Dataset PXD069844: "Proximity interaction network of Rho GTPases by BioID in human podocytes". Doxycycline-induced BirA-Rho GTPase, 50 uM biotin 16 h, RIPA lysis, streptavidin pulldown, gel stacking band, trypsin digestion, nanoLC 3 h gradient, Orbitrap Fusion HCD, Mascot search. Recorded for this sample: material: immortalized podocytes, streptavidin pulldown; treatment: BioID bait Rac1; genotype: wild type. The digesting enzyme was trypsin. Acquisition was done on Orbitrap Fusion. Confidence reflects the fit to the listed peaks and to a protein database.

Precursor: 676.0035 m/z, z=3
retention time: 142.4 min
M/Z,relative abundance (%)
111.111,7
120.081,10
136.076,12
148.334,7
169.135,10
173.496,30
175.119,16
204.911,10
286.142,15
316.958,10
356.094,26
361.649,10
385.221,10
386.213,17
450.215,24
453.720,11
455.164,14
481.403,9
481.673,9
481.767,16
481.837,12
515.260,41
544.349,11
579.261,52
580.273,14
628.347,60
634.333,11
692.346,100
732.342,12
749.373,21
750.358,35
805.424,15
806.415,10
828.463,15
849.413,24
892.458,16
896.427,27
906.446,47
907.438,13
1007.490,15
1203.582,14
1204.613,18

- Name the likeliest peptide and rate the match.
  APVDFGYVGIDSILEQM[+15.9949]R [0.99]

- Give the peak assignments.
  - immonium F, 120.081
- immonium Y, 136.076
- y1, 175.119
- int(GID), 286.142
- y3, 450.215
- y4-CH4SO, 515.260
- y4, 579.261
- y5-CH4SO, 628.347
- y5, 692.346
- b7-H2O, 732.342
- b7, 750.358
- y6, 805.424
- y7-CH4SO, 828.463
- b8, 849.413
- y7, 892.458
- b9, 906.446
- y8, 1007.490
- b12-H2O, 1203.582